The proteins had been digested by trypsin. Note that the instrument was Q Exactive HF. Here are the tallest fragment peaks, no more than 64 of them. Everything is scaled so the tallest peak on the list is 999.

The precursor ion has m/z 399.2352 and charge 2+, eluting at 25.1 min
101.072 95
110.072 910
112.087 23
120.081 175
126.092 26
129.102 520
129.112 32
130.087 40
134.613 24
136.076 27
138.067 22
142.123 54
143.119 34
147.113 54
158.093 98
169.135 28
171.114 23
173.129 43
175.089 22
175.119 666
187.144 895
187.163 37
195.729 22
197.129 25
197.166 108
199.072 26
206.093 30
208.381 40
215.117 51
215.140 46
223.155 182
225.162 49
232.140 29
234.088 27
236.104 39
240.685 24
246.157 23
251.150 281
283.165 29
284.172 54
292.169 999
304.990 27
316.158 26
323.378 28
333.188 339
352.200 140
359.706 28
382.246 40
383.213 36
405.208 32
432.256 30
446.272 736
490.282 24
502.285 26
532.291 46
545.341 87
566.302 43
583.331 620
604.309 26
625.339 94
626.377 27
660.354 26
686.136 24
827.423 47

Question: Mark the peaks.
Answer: 175.119 [y1], 232.140 [y2], 333.188 [y3], 446.272 [y4], 583.331 [y5], 292.169 [y5²⁺], 215.140 [b2], 352.200 [b3], 158.093 [y1-NH3], 215.117 [y2-NH3], 316.158 [y3-NH3], 566.302 [y5-NH3], 283.165 [y5-H2O²⁺], 197.129 [b2-H2O], 187.144 [a2], 223.155 [internal IH-CO], 251.150 [internal IH], 110.072 [immonium H], 112.087 [immonium R-NH3], 129.112 [immonium R]

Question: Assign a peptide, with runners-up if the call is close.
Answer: TIHLTGR
Posterior probability: 98%

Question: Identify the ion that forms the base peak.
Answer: Ion y5²⁺ is the peak at m/z 292.169: the last 5 residues (HLTGR), charge 2+.